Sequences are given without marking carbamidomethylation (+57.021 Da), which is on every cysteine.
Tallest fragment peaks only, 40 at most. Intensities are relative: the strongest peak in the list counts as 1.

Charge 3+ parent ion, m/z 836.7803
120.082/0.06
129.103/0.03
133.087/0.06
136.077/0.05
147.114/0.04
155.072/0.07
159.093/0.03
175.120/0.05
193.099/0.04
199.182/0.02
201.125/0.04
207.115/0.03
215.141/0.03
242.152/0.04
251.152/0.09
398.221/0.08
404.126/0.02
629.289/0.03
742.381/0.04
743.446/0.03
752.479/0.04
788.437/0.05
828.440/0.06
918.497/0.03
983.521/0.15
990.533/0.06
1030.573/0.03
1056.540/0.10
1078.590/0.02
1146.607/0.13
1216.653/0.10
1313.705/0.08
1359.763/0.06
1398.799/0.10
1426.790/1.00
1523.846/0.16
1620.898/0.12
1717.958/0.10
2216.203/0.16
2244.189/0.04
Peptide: SRPPEERPPGLPLPPPPPSSSAVF
How sure: 85%
PTMs: none; Chemical formula: C115H178N30O33; Monoisotopic mass: 2507.3173 Da; Precursor error: +0.7 ppm; Explained intensity: 55%; Organism: Homo sapiens; Precursor neutral mass: 2507.319 Da
Peak identities:
120.082: immonium F
1216.653: b11+
1313.705: b12+
1398.799: a13+
1426.790: b13+
1523.846: b14+
1620.898: b15+
1717.958: b16+
2216.203: a22+
2244.189: b22+

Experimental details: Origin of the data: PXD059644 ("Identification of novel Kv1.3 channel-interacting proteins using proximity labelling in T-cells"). The sample under study is from Homo sapiens. For digestion, trypsin was used. Mass spectrometer used: Q Exactive. Fragment peaks have been charge-reduced to 1+ wherever their charge could be determined.